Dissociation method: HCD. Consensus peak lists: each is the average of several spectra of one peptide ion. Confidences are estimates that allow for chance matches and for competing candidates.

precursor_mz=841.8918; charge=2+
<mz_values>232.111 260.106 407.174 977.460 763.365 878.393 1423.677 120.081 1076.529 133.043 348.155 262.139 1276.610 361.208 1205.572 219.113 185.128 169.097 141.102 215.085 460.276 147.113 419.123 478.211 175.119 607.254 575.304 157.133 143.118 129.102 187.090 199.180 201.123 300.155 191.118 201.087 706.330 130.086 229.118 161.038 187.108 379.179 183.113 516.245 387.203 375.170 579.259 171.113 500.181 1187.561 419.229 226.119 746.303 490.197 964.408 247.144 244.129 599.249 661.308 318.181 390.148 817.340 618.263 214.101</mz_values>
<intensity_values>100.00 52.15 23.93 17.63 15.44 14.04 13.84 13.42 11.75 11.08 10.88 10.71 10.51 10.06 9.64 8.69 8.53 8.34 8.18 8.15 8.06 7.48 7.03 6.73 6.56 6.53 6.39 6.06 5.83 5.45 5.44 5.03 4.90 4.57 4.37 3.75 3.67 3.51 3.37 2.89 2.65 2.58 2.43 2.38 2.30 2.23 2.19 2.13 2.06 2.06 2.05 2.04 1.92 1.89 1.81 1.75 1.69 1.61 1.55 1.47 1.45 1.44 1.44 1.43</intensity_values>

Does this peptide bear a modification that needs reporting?
Yes. Mods: carbamidomethylation on C1.

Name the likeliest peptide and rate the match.
C(+57.02)VFAEVVDGMDVVDK, probability 99%

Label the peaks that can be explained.
232.111 is a2+ | 260.106 is b2+ | 407.174 is b3+ | 763.365 is y7+ | 878.393 is y8+ | 1423.677 is y13+ | 120.081 is immonium F | 1076.529 is y10+ | 133.043 is a1+ | 348.155 is int(FAE) | 262.139 is y2+ | 1276.610 is y12+ | 361.208 is y3+ | 1205.572 is y11+ | 219.113 is int(FA) | 460.276 is y4+ | 147.113 is y1+ | 419.123 is int(DGMD) | 478.211 is b4+ | 607.254 is b5+ | 575.304 is y5+ | 129.102 is y1-H2O+ | 201.123 is int(EV-CO) | 300.155 is int(AEV) | 191.118 is int(FA-CO) | 201.087 is int(AE) | 130.086 is y1-NH3+ | 229.118 is int(EV) | 379.179 is a3+ | 579.259 is a5+ | 1187.561 is y11-H2O+ | 247.144 is int(VF) | 244.129 is y2-H2O+ | 318.181 is int(VFA)